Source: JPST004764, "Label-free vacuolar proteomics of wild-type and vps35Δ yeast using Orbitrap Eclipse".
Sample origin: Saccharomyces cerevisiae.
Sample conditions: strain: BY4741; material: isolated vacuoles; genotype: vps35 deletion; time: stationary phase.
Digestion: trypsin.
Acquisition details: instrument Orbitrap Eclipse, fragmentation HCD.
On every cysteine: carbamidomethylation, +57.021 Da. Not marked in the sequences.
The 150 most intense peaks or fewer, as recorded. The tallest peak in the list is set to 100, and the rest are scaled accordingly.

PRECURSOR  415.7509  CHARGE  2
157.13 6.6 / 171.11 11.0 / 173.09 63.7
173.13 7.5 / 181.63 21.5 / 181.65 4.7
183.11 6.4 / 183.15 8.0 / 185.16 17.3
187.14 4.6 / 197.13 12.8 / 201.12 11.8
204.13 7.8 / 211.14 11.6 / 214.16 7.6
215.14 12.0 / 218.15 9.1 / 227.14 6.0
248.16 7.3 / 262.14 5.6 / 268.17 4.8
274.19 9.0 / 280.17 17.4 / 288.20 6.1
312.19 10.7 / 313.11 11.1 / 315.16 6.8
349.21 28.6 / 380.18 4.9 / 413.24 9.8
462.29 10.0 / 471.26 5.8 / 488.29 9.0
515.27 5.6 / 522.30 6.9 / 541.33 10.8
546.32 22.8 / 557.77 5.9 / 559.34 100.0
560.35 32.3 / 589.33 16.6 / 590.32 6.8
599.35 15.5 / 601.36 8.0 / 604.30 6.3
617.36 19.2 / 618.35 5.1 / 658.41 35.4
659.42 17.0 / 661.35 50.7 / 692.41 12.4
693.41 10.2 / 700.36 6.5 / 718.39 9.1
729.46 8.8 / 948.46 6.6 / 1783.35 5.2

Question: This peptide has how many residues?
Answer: Its length is 8 residues.

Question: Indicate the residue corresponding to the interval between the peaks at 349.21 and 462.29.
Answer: The interval measures 113.08 and matches leucine or isoleucine (L/I), residue mass 113.08.

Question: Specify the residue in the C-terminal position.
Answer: K (lysine).

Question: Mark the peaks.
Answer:
y2	248.16
y3	349.21
y4	462.29
y5	559.34
y5^2	280.17
y6	658.41
b2	173.09
y5-H2O	541.33
internal-AVP	268.17
internal-PLT	312.19
internal-PLTT	413.24
y5 isotope	560.35
y6 isotope	659.42

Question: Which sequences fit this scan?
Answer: TAVPLTTK (very high)

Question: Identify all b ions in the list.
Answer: b2.

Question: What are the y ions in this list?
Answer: y2, y3, y4, y5 and y6.

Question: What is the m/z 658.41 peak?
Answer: For m/z 658.41, the assignment is y6: the last 6 residues (VPLTTK), charge 1+.